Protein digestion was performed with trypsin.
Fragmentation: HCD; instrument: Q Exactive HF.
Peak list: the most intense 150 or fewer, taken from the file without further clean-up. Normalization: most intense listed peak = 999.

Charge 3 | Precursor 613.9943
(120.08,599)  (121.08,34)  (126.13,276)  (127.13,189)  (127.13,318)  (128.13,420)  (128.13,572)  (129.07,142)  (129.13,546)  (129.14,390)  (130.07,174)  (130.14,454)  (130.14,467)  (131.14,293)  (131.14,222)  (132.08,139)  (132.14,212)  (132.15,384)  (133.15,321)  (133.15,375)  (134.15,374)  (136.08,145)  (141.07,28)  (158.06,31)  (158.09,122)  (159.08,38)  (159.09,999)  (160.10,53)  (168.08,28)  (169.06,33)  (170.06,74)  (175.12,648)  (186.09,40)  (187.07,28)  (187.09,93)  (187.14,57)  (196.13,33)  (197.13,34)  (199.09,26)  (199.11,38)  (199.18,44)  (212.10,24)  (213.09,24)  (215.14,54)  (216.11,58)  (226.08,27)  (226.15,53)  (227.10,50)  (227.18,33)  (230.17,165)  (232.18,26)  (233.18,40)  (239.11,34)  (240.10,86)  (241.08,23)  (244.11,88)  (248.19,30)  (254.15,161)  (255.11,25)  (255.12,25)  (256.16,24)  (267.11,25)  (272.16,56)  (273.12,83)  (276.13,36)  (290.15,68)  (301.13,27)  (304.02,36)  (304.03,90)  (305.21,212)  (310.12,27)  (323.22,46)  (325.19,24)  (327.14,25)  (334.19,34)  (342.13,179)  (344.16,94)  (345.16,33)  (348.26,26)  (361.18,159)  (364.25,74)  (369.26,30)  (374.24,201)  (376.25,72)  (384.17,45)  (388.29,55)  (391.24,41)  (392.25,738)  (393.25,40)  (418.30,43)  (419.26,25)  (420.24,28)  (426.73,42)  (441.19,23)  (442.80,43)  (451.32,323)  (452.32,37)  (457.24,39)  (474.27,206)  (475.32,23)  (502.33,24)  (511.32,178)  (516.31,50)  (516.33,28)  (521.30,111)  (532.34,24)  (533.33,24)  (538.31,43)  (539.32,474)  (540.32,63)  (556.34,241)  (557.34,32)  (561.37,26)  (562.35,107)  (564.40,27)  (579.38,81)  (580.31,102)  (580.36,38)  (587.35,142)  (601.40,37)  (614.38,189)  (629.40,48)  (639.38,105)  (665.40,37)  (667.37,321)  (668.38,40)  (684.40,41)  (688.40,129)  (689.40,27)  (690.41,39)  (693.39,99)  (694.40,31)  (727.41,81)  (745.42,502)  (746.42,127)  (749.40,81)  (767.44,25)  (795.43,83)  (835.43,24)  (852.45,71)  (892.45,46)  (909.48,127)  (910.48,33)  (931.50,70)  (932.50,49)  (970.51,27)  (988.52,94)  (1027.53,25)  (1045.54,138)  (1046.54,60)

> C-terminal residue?
Arginine, i.e. R.

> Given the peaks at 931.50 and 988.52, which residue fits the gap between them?
The gap amounts to 57.02; the matching residue is glycine (G) at residue mass 57.02.

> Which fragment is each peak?
Imm-W (159.09); b1 (392.25); y1 (175.12); Imm-F (120.08); tag reporter (128.13); tag reporter (129.13); y7 (745.42); b2 (539.32); tag reporter (130.14); tag reporter (130.14); tag reporter (128.13); tag reporter (129.14); tag reporter (132.15); tag reporter (133.15); tag reporter (134.15); b3 (667.37); tag reporter (133.15); tag reporter (127.13); tag reporter (131.14); tag reporter (126.13); tag reporter (131.14); tag reporter (132.14); tag ion (305.21); y4 (474.27); tag reporter (127.13); a2 (511.32); int GTL-H2O (254.15); y3 (361.18); y5 (587.35); y10 (1045.54); y6 (688.40); b6 (909.48); y7 iso1 (746.42); y1-NH3 (158.09); b2-H2O (521.30); a3 (639.38); y9 (988.52); y3-NH3 (344.16); int GW (244.11); y2-NH3 (273.12); b4 (795.43); y7-H2O (727.41); a1 (364.25); b5 (852.45); y8 (931.50); y2 (290.15); b2 iso1 (540.32); y10 iso1 (1046.54); int GW-CO (216.11); int TL-CO (187.14); int GTL (272.16); int TL (215.14); Imm-W iso1 (160.10); y8 iso1 (932.50); b6-NH3 (892.45); int LL-CO (199.18); b1 iso1 (393.25); int QG (186.09); b3 iso1 (668.38); y4-NH3 (457.24); int GT (159.08); int FQ (276.13); Imm-F iso1 (121.08); int TL-H2O (197.13); int LL (227.18); b6 iso1 (910.48); int WGT (345.16); int GT-H2O (141.07); int AD (187.07); int GGW (301.13); y6 iso1 (689.40); y9-H2O (970.51); y10-H2O (1027.53); a4 (767.44); int WGT-H2O (327.14); b5-NH3 (835.43)

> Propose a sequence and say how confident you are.
(+304.21)-SFQQGGWGTLLADR (confidence 0.99)

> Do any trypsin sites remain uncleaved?
Zero missed sites.

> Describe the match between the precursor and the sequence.
Theoretical m/z = 613.9939, thus error = +0.6 ppm.

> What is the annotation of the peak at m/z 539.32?
Peak m/z 539.32 -> b2: the first 2 residues (SF), charge 1+.